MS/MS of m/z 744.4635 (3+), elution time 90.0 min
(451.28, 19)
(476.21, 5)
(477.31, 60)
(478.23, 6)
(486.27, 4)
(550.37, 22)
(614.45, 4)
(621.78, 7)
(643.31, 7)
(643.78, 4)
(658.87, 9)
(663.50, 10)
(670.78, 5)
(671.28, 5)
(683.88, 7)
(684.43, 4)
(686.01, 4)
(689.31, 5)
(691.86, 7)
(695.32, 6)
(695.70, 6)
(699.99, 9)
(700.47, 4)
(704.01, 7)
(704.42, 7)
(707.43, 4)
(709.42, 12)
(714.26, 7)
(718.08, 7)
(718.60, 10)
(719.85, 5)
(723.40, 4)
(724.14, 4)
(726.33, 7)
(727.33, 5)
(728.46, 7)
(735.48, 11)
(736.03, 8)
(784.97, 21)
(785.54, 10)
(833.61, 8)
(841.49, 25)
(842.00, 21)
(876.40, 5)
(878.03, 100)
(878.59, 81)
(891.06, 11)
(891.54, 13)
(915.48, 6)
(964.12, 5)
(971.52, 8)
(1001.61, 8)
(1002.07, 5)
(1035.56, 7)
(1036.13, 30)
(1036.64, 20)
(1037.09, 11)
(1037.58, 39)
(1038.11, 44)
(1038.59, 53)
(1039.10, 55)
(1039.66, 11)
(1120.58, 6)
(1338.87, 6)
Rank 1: (tmtpro)-GDPYRPPVVLGLIVK(tmtpro) (prob. 0.99)
Mods: a TMTpro tag on the N-terminus and a TMTpro tag on K15
Elemental formula: C93[13C]14H177N21[15N]4O25
Theoretical neutral mass: 2230.3699 Da
Share of listed intensity explained: 35%
Cleavages seen: 8 of 14
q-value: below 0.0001
Organism: Streptomyces formicae
Annotation:
(451.28, 19) "y1"
(476.21, 5) "none"
(477.31, 60) "b2"
(478.23, 6) "b2+i"
(486.27, 4) "none"
(550.37, 22) "y2"
(614.45, 4) "none"
(621.78, 7) "none"
(643.31, 7) "b9^2"
(643.78, 4) "none"
(658.87, 9) "none"
(663.50, 10) "y3"
(670.78, 5) "none"
(671.28, 5) "none"
(683.88, 7) "none"
(684.43, 4) "none"
(686.01, 4) "none"
(689.31, 5) "none"
(691.86, 7) "none"
(695.32, 6) "none"
(695.70, 6) "none"
(699.99, 9) "b10^2"
(700.47, 4) "none"
(704.01, 7) "none"
(704.42, 7) "none"
(707.43, 4) "none"
(709.42, 12) "a4"
(714.26, 7) "none"
(718.08, 7) "none"
(718.60, 10) "none"
(719.85, 5) "none"
(723.40, 4) "none"
(724.14, 4) "none"
(726.33, 7) "none"
(727.33, 5) "none"
(728.46, 7) "b11^2"
(735.48, 11) "none"
(736.03, 8) "none"
(784.97, 21) "b12^2"
(785.54, 10) "none"
(833.61, 8) "y5"
(841.49, 25) "b13^2"
(842.00, 21) "none"
(876.40, 5) "b5-17"
(878.03, 100) "y13^2"
(878.59, 81) "none"
(891.06, 11) "b14^2"
(891.54, 13) "none"
(915.48, 6) "none"
(964.12, 5) "none"
(971.52, 8) "none"
(1001.61, 8) "none"
(1002.07, 5) "none"
(1035.56, 7) "none"
(1036.13, 30) "none"
(1036.64, 20) "none"
(1037.09, 11) "none"
(1037.58, 39) "none"
(1038.11, 44) "none"
(1038.59, 53) "none"
(1039.10, 55) "none"
(1039.66, 11) "none"
(1120.58, 6) "none"
(1338.87, 6) "y10"

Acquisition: Material from Streptomyces formicae was analysed. Recorded for this sample: material: whole-cell biomass; medium: SFM agar; time: 5 days growth. Proteins were subjected to digestion with trypsin. Spectra were acquired by CID fragmentation; the instrument was Orbitrap Eclipse. Fragments were measured at unit resolution, so match them within 0.5 m/z.